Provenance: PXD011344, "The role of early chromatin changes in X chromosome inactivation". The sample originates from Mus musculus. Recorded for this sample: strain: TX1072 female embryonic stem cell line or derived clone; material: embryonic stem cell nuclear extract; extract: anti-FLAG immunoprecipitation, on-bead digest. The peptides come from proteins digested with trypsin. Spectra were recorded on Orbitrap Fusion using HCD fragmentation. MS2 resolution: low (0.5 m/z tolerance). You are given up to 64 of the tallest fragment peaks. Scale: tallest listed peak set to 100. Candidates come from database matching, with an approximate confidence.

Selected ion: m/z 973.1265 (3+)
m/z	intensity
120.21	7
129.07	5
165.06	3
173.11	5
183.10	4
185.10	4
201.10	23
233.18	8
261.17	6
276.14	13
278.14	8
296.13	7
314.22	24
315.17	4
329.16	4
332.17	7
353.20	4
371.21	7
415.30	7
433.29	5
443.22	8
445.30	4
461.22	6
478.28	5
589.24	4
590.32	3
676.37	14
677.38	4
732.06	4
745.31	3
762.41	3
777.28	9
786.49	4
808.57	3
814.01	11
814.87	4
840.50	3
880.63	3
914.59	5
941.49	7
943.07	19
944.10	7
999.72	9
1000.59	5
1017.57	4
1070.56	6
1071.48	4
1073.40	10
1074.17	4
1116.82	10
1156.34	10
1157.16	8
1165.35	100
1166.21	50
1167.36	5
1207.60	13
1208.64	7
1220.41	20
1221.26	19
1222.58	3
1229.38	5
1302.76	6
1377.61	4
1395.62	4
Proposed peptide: EALFQPSFLGMESCGIHETTFNSIMK - near certain, 99%
Mods: none; Chemical formula: C129H197N31O40S3; Calculated monoisotopic mass: 2916.3496 Da; Explained intensity: 56%; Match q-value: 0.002; Observed mass: 2916.358 Da; Peptide ends: one end was not made by the enzyme; Order not shown by the fragments: E1-A2, F4-Q5, S7-F8, M11-I16, T20-N22, S23-I24, M25-K26
Labelled peaks:
120.21 Imm-F
129.07 y1-H2O
173.11 a2
183.10 b2-H2O
201.10 b2
261.17 y2-NH3
278.14 y2
296.13 b3-H2O
314.22 b3
433.29 a4
443.22 b4-H2O
478.28 y4
589.24 b5
777.28 y21 3+
840.50 y7
914.59 y16 2+
941.49 y8
943.07 y17 2+
999.72 y18 2+
1070.56 y9
1071.48 y9 M+1
1073.40 y19 2+ or b10-NH3
1116.82 y20 2+
1165.35 y21 2+
1207.60 y10
1208.64 y10 M+1
1220.41 b22 2+ or y22-H2O 2+